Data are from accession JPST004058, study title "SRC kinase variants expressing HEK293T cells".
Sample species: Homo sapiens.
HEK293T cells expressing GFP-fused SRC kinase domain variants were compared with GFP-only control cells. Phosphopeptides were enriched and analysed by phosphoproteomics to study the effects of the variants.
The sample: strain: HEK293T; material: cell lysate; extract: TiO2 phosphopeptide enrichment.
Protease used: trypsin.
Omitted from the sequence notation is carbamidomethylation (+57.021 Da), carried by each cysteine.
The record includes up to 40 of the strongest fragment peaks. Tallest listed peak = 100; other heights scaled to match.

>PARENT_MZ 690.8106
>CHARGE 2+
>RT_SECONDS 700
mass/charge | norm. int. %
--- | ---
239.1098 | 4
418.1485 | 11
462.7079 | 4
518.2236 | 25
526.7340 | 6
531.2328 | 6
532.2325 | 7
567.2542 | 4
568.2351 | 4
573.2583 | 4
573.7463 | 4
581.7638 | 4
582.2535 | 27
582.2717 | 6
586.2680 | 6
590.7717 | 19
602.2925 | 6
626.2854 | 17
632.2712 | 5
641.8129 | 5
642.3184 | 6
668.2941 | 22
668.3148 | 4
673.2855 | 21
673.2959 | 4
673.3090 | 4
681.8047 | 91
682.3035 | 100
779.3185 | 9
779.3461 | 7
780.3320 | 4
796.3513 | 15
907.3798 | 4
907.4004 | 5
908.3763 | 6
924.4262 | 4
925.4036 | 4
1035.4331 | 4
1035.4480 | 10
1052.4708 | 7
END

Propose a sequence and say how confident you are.
EAQQQQHLY(ph)R
How sure: 0.99
Other contenders: none found

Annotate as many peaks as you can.
y2 418.1485, y3 531.2328, y4 668.2941, y5 796.3513, y6++ 462.7079, y7 1052.4708, y7++ 526.7340, y8++ 590.7717, y9++ 626.2854, y5-NH3 779.3185, y6-NH3 907.3798, y7-NH3 1035.4480, y7-NH3++ 518.2236, y8-NH3++ 582.2535, b5-H2O 567.2542, b5-NH3 568.2351, precursor-H3PO4++ 641.8129, precursor-H2O++ 681.8047, precursor-H3PO4++ isotope 642.3184, precursor-H2O++ isotope 682.3035

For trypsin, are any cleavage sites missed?
Zero.

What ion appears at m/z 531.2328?
The ion y3 gives the peak at m/z 531.2328; it corresponds to the last 3 residues (LYR), charge 1+.

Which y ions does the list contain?
y2, y3, y4, y5, y6, y7, y8 and y9.